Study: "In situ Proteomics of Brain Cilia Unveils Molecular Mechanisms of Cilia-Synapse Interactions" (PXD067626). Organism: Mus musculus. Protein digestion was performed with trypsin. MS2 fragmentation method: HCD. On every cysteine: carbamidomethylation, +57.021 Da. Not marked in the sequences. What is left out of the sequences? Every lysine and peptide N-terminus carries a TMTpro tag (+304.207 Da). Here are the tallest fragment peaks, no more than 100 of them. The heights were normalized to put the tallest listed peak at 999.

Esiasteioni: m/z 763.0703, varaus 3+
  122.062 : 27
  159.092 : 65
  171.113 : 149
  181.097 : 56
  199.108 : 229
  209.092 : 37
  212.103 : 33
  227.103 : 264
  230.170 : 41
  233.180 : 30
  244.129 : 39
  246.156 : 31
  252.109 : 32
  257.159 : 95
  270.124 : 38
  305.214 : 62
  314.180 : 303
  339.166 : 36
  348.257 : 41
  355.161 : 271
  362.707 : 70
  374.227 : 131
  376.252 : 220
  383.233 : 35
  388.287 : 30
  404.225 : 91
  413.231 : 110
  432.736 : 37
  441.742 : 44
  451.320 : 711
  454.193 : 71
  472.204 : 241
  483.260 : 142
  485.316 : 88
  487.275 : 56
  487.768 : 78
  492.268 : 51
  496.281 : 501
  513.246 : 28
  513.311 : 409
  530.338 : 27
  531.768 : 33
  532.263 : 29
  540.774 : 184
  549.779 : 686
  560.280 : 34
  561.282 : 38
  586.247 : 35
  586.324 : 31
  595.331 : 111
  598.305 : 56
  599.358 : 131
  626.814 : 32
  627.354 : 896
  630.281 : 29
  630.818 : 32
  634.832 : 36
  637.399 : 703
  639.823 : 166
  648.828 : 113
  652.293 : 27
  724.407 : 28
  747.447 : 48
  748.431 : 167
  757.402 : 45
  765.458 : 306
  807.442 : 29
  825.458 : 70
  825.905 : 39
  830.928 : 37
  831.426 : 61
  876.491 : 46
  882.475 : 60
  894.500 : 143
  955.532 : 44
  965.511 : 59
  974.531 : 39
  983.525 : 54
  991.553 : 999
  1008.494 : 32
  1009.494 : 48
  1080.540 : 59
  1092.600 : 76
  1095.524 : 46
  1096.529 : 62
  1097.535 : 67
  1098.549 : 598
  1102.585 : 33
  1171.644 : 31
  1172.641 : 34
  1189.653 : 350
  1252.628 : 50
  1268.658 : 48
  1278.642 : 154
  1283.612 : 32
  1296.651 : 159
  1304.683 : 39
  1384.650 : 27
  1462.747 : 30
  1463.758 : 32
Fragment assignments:
  451.320 y1
  637.399 y2
  765.458 y3
  383.233 y3++
  894.500 y4
  991.553 y5
  496.281 y5++
  1092.600 y6
  1189.653 y7
  595.331 y7++
  1304.683 y8
  1462.747 y10
  830.928 y12++
  376.252 b1
  513.311 b2
  257.159 b2++
  627.354 b3
  314.180 b3++
  724.407 b4
  362.707 b4++
  825.458 b5
  413.231 b5++
  882.475 b6
  441.742 b6++
  983.525 b7
  492.268 b7++
  1098.549 b8
  549.779 b8++
  598.305 b9++
  1296.651 b10
  648.828 b10++
  825.905 b13++
  747.447 y3-H2O
  748.431 y3-NH3
  876.491 y4-H2O
  974.531 y5-NH3
  487.275 y5-H2O++
  487.768 y5-NH3++
  1171.644 y7-H2O
  586.324 y7-H2O++
  807.442 b5-H2O
  404.225 b5-H2O++
  432.736 b6-H2O++
  965.511 b7-H2O
  483.260 b7-H2O++
  1080.540 b8-H2O
  540.774 b8-H2O++
  1278.642 b10-H2O
  639.823 b10-H2O++
  348.257 a1
  485.316 a2
  599.358 a3
  955.532 a7
  1268.658 a10
  757.402 parent-NH3+++
  171.113 PT-CO internal
  181.097 PT-H2O internal
  199.108 PT internal
  209.092 PE-H2O internal
  212.103 NP internal
  227.103 PE internal
  252.109 HN internal
  355.161 PEQ internal
  472.204 PTGTD internal
  159.092 imm W
  305.214 tag ion
  831.426 y12++ isotope
  1172.641 y7-H2O isotope
  1463.758 y10 isotope
Likeliest peptide: AHNPTGTDPTPEQWK
Match confidence: 99%
Could also be: n/a
Modified residues: only the fixed ones | Formula: C89[13C]14H157N23[15N]4O31 | Error: +0.0 ppm | Backbone bonds with an ion: 14 of 14 | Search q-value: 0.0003 | Protein's organism: Mus musculus | Precursor neutral mass: 2286.189 Da